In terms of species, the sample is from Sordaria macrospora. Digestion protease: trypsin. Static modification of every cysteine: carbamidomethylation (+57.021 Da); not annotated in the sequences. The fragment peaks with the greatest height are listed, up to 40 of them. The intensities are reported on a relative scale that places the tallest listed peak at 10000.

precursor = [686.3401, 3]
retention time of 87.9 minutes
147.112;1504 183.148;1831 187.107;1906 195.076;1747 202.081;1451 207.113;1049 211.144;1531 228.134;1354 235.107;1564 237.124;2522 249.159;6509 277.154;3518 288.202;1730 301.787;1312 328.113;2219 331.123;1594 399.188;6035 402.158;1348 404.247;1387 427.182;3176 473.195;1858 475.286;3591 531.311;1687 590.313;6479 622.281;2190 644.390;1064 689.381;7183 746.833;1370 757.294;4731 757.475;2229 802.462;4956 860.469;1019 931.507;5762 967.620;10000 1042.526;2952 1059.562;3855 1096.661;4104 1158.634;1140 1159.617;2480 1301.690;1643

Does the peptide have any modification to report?
Modified: yes (cyclisation to pyroglutamate on the N-terminus).

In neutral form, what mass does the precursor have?
Multiplying (m/z − 1.00728) by 3 gives a neutral mass of 2055.998 Da.

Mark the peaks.
y1 (147.112) | int VS (187.107) | b2-H2O (195.076) | int SN (202.081) | int VQ (228.134) | b3 (328.113) | int SNE (331.123) | a4 (399.188) | int SNEA (402.158) | y4 (404.247) | b4 (427.182) | y5 (475.286) | y6 (590.313) | y7 (689.381) | b7 (757.294) | y8 (802.462) | y9 (931.507) | y10-NH3 (1042.526) | y10 (1059.562) | y11 (1158.634)

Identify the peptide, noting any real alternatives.
[Gln->pyro-Glu]-QTDVSNEAAVQELVDASVAK (secure)